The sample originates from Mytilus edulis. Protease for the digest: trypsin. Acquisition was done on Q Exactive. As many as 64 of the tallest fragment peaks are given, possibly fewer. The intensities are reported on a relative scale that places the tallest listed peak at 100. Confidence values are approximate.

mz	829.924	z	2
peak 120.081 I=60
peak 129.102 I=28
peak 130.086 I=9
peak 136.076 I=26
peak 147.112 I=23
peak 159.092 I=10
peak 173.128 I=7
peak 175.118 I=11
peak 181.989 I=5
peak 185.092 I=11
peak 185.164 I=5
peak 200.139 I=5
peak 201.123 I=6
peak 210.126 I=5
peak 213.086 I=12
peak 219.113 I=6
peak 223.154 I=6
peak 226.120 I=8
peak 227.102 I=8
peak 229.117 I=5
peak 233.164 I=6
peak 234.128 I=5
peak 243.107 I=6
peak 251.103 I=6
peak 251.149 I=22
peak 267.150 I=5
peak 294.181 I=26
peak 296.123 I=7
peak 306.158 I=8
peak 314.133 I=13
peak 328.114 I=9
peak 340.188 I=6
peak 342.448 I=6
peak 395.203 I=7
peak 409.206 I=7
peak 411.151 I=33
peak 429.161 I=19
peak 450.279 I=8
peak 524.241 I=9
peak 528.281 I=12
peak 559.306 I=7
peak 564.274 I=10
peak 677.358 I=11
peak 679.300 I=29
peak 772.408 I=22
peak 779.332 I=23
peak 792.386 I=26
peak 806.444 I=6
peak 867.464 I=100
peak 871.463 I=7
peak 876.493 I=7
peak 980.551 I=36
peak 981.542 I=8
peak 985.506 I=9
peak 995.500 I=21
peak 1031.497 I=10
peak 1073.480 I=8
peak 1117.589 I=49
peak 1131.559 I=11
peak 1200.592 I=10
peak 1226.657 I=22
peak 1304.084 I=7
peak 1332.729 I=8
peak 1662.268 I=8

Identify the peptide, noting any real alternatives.
DPDTIHLPELSFFK (0.99)

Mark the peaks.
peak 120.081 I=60 imm. F
peak 129.102 I=28 y1-H2O+
peak 130.086 I=9 y1-NH3+
peak 136.076 I=26 unassigned
peak 147.112 I=23 y1+
peak 159.092 I=10 unassigned
peak 173.128 I=7 internal LS-CO
peak 175.118 I=11 unassigned
peak 181.989 I=5 unassigned
peak 185.092 I=11 a2+
peak 185.164 I=5 unassigned
peak 200.139 I=5 unassigned
peak 201.123 I=6 internal LS
peak 210.126 I=5 unassigned
peak 213.086 I=12 b2+
peak 219.113 I=6 unassigned
peak 223.154 I=6 internal IH-CO
peak 226.120 I=8 unassigned
peak 227.102 I=8 internal PE
peak 229.117 I=5 unassigned
peak 233.164 I=6 unassigned
peak 234.128 I=5 unassigned
peak 243.107 I=6 unassigned
peak 251.103 I=6 unassigned
peak 251.149 I=22 internal IH
peak 267.150 I=5 unassigned
peak 294.181 I=26 y2+
peak 296.123 I=7 internal PDT-H2O
peak 306.158 I=8 unassigned
peak 314.133 I=13 internal PDT
peak 328.114 I=9 b3+
peak 340.188 I=6 internal LPE
peak 342.448 I=6 unassigned
peak 395.203 I=7 unassigned
peak 409.206 I=7 unassigned
peak 411.151 I=33 b4-H2O+
peak 429.161 I=19 b4+
peak 450.279 I=8 unassigned
peak 524.241 I=9 b5-H2O+
peak 528.281 I=12 y4+
peak 559.306 I=7 y9++
peak 564.274 I=10 internal PDTIH
peak 677.358 I=11 internal PDTIHL
peak 679.300 I=29 b6+
peak 772.408 I=22 y13++
peak 779.332 I=23 unassigned
peak 792.386 I=26 b7+
peak 806.444 I=6 unassigned
peak 867.464 I=100 y7+
peak 871.463 I=7 unassigned
peak 876.493 I=7 unassigned
peak 980.551 I=36 y8+
peak 981.542 I=8 unassigned
peak 985.506 I=9 unassigned
peak 995.500 I=21 unassigned
peak 1031.497 I=10 unassigned
peak 1073.480 I=8 unassigned
peak 1117.589 I=49 y9+
peak 1131.559 I=11 b10+
peak 1200.592 I=10 b11-H2O+
peak 1226.657 I=22 unassigned
peak 1304.084 I=7 unassigned
peak 1332.729 I=8 unassigned
peak 1662.268 I=8 unassigned